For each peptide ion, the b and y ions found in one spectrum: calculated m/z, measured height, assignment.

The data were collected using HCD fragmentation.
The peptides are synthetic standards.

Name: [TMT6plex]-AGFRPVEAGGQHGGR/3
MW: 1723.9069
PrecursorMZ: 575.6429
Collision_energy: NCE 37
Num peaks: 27
120.0811 10 imm(F)
175.1190 53 y_1+
289.1619 18 y_3+
301.2073 22 b_1+
331.2028 74 b_4++
334.6648 10 y_7++
358.2288 17 b_2+
370.1833 10 y_8++
426.2208 16 y_4+
429.2634 6 b_6++
493.7847 41 b_7++
505.2972 35 b_3+
529.3032 10 b_8++
532.7653 13 y_11++
557.8140 10 b_9++
586.3247 9 b_10++
650.3540 100 b_11++
668.3223 48 y_7+
684.3500 9 y_13++
712.8607 22 y_14++
718.8834 11 b_12++
739.3594 75 y_8+
747.3942 18 b_13++
868.4020 54 y_9+
967.4704 10 y_10+
1064.5232 91 y_11+
1299.7007 9 b_11+

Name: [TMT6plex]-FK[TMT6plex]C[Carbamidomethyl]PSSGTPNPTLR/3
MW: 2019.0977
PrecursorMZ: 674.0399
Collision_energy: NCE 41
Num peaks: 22
175.1190 100 y_1+
288.2030 17 y_2+
367.7519 15 b_2++
377.2386 30 b_1+
447.7672 42 b_3++
486.3035 39 y_4+
496.2936 5 b_4++
539.8096 21 b_5++
583.3256 40 b_6++
600.3464 18 y_5+
611.8364 62 b_7++
662.3602 93 b_8++
697.3992 56 y_6+
734.4965 6 b_2+
767.9080 76 b_10++
822.4405 22 y_13++
855.4683 30 y_8+
923.5003 17 b_13++
942.5003 23 y_9+
1029.5323 16 y_10+
1126.5851 72 y_11+
1286.6157 22 y_12+

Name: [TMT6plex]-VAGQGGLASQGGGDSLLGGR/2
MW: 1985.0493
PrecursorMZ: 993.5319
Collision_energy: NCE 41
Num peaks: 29
175.1190 20 y_1+
232.1404 5 y_2+
289.1619 15 y_3+
329.2386 63 b_1+
400.2757 33 b_2+
402.2459 11 y_4+
457.2972 21 b_3+
515.3300 8 y_5+
585.3558 23 b_4+
602.3621 100 y_6+
642.3773 10 b_5+
699.3987 33 b_6+
717.3890 3 y_7+
774.4105 2 y_8+
812.4828 23 b_7+
831.4319 4 y_9+
883.5199 15 b_8+
888.4534 10 y_10+
970.5519 6 b_9+
1016.5120 3 y_11+
1098.6105 3 b_10+
1103.5439 6 y_12+
1174.5811 6 y_13+
1287.6652 2 y_14+
1344.6866 2 y_15+
1384.7018 2 b_14+
1401.7081 5 y_16+
1586.7881 2 y_18+
1657.8252 3 y_19+

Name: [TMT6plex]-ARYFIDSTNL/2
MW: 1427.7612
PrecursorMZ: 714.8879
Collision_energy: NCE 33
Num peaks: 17
132.1019 2 y_1+
246.1448 11 y_2+
301.2073 1 b_1+
347.1925 2 y_3+
440.7657 6 b_5++
457.3084 2 b_2+
498.2792 100 b_6++
541.7952 11 b_7++
592.3191 20 b_8++
620.3718 1 b_3+
649.3406 52 b_9++
767.4402 2 b_4+
880.5242 3 b_5+
995.5512 8 b_6+
1082.5833 4 b_7+
1183.6309 5 b_8+
1297.6738 2 b_9+

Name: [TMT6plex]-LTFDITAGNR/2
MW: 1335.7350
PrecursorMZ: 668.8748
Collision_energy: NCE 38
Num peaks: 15
175.1190 40 y_1+
343.2543 42 b_1+
346.1833 7 y_3+
417.2205 9 y_4+
444.3019 18 b_2+
518.2681 6 y_5+
591.3704 6 b_3+
631.3522 91 y_6+
706.3973 100 b_4+
746.3792 12 y_7+
819.4814 27 b_5+
893.4476 22 y_8+
920.5291 17 b_6+
994.4952 40 y_9+
1048.5876 8 b_8+

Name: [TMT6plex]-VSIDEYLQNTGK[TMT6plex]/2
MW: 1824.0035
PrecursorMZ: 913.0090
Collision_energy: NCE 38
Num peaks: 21
329.2386 95 b_1+
376.2757 37 y_1+
416.2707 77 b_2+
433.2972 66 y_2+
529.3547 21 b_3+
534.3448 45 y_3+
644.3817 100 b_4+
648.3878 48 y_4+
773.4243 58 b_5+
776.4464 30 y_5+
889.5305 23 y_6+
936.4876 37 b_6+
1049.5717 19 b_7+
1052.5938 12 y_7+
1177.6302 12 b_8+
1181.6364 14 y_8+
1291.6731 6 b_9+
1296.6633 9 y_9+
1392.7208 2 b_10+
1409.7474 3 y_10+
1496.7794 7 y_11+

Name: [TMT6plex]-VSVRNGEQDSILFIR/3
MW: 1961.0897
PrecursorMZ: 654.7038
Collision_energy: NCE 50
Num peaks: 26
175.1190 100 y_1+
288.2030 14 y_2+
329.2386 42 b_1+
336.2237 6 b_4++
393.2452 3 b_5++
416.2707 66 b_2+
421.7559 3 b_6++
435.2714 14 y_3+
486.2772 16 b_7++
515.3391 24 b_3+
548.3555 16 y_4+
550.3065 9 b_8++
607.8200 73 b_9++
651.3360 18 b_10++
661.4396 5 y_5+
671.4402 3 b_4+
707.8781 1 b_11++
748.4716 26 y_6+
817.4365 3 y_14++
863.4985 6 y_7+
971.5472 4 b_7+
991.5571 5 y_8+
1177.6212 3 y_10+
1214.6327 14 b_9+
1291.6641 2 y_11+
1301.6647 4 b_10+

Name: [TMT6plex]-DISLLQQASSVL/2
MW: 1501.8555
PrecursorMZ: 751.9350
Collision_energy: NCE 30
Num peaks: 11
231.1703 13 y_2+
318.2024 4 y_3+
458.2812 6 b_2+
545.3132 7 b_3+
658.3973 69 b_4+
771.4814 100 b_5+
899.5400 63 b_6+
1027.5985 20 b_7+
1098.6356 11 b_8+
1185.6677 6 b_9+
1272.6997 4 b_10+

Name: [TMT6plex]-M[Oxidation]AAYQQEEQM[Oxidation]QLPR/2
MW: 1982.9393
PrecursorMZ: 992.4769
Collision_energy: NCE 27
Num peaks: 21
175.1190 12 y_1+
272.1717 100 y_2+
377.2056 78 b_1+
385.2558 27 y_3+
448.2427 40 b_2+
513.3143 16 y_4+
519.2798 60 b_3+
660.3497 10 y_5+
682.3431 30 b_4+
768.8592 3 y_12++
788.4083 34 y_6+
810.4017 24 b_5+
917.4509 47 y_7+
938.4603 19 b_6+
1046.4935 10 y_8+
1067.5029 16 b_7+
1174.5521 11 y_9+
1196.5455 14 b_8+
1302.6107 10 y_10+
1324.6041 6 b_9+
1607.7483 5 y_13+

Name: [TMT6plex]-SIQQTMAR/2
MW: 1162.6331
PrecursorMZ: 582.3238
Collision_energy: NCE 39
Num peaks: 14
175.1190 100 y_1+
246.1561 9 y_2+
317.2022 54 b_1+
377.1966 16 y_3+
430.2863 50 b_2+
478.2442 14 y_4+
558.3448 69 b_3+
606.3028 15 y_5+
686.4034 53 b_4+
734.3614 29 y_6+
787.4511 66 b_5+
847.4454 28 y_7+
918.4916 29 b_6+
989.5287 24 b_7+

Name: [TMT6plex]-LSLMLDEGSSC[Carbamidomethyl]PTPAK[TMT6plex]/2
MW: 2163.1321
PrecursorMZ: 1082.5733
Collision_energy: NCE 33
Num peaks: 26
343.2543 28 b_1+
376.2757 44 y_1+
430.2863 25 b_2+
447.3128 3 y_2+
543.3704 36 b_3+
544.3656 100 y_3+
645.4133 5 y_4+
674.4108 38 b_4+
742.4661 45 y_5+
787.4949 20 b_5+
902.5219 54 b_6+
989.5287 10 y_7+
1031.5645 13 b_7+
1076.5608 6 y_8+
1088.5859 5 b_8+
1133.5823 13 y_9+
1175.6179 6 b_9+
1262.6500 18 b_10+
1377.6517 9 y_11+
1422.6807 7 b_11+
1490.7358 5 y_12+
1620.7810 6 b_13+
1621.7764 7 y_13+
1734.8604 1 y_14+
1788.8710 1 b_15+
1821.8925 2 y_15+

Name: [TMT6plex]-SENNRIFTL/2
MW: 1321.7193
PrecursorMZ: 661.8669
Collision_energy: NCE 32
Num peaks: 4
233.1496 50 y_2+
415.7195 100 b_5++
545.7958 50 b_7++
596.3196 50 b_8++